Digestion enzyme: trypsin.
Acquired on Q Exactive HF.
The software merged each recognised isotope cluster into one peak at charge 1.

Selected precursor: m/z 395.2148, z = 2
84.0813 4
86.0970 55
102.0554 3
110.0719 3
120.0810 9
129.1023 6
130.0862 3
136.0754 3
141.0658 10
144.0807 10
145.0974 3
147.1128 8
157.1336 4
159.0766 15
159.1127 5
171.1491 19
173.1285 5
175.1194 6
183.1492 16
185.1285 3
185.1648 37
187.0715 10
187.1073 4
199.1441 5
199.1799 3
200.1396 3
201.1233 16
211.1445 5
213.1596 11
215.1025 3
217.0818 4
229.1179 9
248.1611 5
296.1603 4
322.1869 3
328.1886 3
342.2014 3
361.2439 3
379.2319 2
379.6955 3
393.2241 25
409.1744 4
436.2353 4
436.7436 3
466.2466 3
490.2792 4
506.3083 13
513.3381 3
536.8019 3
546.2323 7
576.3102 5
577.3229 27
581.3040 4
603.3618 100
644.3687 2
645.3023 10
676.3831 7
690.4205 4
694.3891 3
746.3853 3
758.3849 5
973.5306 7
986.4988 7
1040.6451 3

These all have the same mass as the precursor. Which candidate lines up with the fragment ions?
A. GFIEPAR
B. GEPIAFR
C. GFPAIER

Answer: B, GEPIAFR. Matched b and y ions stand at 1 for A, 6 for B and 1 for C.

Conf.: strong, 90%
Interpreted peaks:
- y5, 603.36
- L/I immonium, 86.10
- y3, 393.22
- int. PI-28, 183.15
- a2, 159.08
- y4, 506.31
- b2, 187.07
- F immonium, 120.08
- y1, 175.12
- int. PI, 211.14
- int. IA-28, 157.13
- int. IA, 185.13
- E immonium, 102.06
- y2, 322.19